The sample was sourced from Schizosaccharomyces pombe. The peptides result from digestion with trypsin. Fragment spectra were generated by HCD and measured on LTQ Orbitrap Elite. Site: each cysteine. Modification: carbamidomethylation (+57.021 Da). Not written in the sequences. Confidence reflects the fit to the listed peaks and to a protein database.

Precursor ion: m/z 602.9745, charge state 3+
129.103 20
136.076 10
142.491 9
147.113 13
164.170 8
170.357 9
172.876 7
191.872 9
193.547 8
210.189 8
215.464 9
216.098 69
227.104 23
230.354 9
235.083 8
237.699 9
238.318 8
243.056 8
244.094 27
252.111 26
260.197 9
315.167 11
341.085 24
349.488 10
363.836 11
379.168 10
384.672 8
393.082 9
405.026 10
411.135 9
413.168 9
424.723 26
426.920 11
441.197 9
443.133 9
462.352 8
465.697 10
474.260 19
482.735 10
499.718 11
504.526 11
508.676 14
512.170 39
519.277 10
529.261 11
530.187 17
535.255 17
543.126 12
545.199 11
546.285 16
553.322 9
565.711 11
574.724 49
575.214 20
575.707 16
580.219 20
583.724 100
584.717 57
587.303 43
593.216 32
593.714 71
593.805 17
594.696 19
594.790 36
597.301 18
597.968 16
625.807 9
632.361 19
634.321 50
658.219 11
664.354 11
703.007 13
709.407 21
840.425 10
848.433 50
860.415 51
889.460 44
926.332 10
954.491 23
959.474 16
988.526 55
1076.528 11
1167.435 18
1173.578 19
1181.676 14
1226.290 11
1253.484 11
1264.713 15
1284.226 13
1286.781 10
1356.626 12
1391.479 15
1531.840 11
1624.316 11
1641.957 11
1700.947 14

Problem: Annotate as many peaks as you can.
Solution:
y1-H2O: 129.10
immonium Y: 136.08
y1: 147.11
b2-NH3: 227.10
y7^2: 424.72
y8^2: 474.26
y4: 519.28
b4: 535.26
y10^2: 587.30
prec-NH3^3: 597.30
y5: 632.36
b5: 634.32
y7: 848.43
b7: 860.42
b8: 959.47
y9: 1076.53

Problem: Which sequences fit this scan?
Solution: KDQYVPEVSELEKDK
How sure: 0.99